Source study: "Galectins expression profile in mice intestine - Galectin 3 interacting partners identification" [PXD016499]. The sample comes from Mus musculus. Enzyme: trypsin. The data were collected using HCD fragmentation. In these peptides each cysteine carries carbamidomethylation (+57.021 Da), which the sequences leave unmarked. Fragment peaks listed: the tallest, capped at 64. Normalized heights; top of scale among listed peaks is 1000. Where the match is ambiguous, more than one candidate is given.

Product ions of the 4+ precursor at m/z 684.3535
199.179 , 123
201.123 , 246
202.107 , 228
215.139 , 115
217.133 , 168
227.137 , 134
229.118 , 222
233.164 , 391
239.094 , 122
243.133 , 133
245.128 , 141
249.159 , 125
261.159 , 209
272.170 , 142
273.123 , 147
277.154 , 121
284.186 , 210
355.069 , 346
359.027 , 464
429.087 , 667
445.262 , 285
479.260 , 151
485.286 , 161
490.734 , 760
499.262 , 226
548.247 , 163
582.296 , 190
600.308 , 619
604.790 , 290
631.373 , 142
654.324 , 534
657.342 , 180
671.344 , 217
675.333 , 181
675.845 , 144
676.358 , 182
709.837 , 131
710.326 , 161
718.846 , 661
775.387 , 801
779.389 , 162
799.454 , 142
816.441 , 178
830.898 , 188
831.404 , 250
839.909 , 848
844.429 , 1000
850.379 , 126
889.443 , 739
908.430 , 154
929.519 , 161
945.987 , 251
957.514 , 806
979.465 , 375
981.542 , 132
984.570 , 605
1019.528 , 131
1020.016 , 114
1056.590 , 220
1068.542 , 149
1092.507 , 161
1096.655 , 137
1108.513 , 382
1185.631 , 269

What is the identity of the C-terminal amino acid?
R, arginine.

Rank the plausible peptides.
RDVQTPFLVELEVLDGHEPDGGRR
Assignment confidence: 99%

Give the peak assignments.
201.123	internal VE-CO
215.139	internal EL-CO
217.133	internal PF-CO
229.118	internal VE
243.133	internal EL
245.128	internal PF
445.262	y4
479.260	b8++
490.734	y9++
499.262	b4
548.247	y10++
582.296	b5-H2O
600.308	b5
604.790	y11++
654.324	y12++
657.342	y6
709.837	y13-H2O++
710.326	y13-NH3++
718.846	y13++
775.387	y14++
830.898	y15-H2O++
831.404	y15-H2O++ isotope
839.909	y15++
844.429	b7
889.443	y16++
929.519	a8
945.987	y17++
957.514	b8
1019.528	y18++
1056.590	b9
1185.631	b10
Likely interfering peptide: LFEAEEQDLFK [z=2] - b2 261.159, y6 779.389, y7 908.430, y8 979.465, y9 1108.513